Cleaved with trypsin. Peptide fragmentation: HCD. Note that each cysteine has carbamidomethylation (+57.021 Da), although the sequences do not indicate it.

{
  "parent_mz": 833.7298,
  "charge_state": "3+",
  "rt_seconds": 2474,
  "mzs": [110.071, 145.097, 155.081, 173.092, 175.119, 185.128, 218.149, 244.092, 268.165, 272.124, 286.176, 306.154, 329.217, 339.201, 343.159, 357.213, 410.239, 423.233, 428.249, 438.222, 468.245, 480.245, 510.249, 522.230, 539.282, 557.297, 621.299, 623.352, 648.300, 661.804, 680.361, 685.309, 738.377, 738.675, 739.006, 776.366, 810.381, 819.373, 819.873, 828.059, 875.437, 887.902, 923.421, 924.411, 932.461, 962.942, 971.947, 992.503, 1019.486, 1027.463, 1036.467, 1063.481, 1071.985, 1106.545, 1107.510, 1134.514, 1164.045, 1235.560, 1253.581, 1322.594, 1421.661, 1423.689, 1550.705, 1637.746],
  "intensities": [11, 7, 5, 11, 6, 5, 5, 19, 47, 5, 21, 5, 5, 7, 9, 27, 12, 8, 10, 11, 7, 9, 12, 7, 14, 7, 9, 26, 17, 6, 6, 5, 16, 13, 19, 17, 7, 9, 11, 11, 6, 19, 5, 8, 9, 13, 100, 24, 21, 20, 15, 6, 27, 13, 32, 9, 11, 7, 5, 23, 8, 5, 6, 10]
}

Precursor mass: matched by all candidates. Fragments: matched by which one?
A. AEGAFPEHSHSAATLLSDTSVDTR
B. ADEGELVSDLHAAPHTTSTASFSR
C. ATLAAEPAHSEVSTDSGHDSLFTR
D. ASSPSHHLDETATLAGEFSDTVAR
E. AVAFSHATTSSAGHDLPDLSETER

ATLAAEPAHSEVSTDSGHDSLFTR, option C. Matching the b and y ions to the spectrum gives 2 for A, 1 for B, 29 for C, 3 for D and 1 for E.

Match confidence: 99%
Fragment assignments:
Imm-H 110.071
a2 145.097
b2-H2O 155.081
b2 173.092
y1 175.119
internal-LA 185.128
b3-H2O 268.165
internal-AAE 272.124
b3 286.176
internal-PAH 306.154
a4 329.217
b4-H2O 339.201
b4 357.213
b5-H2O 410.239
y3 423.233
b5 428.249
y7++ 438.222
y9++ 510.249
internal-PAHSE 522.230
b6-H2O 539.282
b6 557.297
internal-PAHSEV 621.299
y5 623.352
y12++ 661.804
y6 738.377
y21+++ 738.675
y21+++ isotope 739.006
y22+++ 776.366
y15++ 819.373
y15++ isotope 819.873
p-NH3+++ 828.059
y7 875.437
y16++ 887.902
y17++ 923.421
y8 932.461
y18-H2O++ 962.942
y18++ 971.947
y9 1019.486
y19-H2O++ 1027.463
y19++ 1036.467
y20-NH3++ 1063.481
y20++ 1071.985
y21++ 1107.510
y10 1134.514
y22++ 1164.045
y11 1235.560
y12 1322.594
y13 1421.661
y14 1550.705
y15 1637.746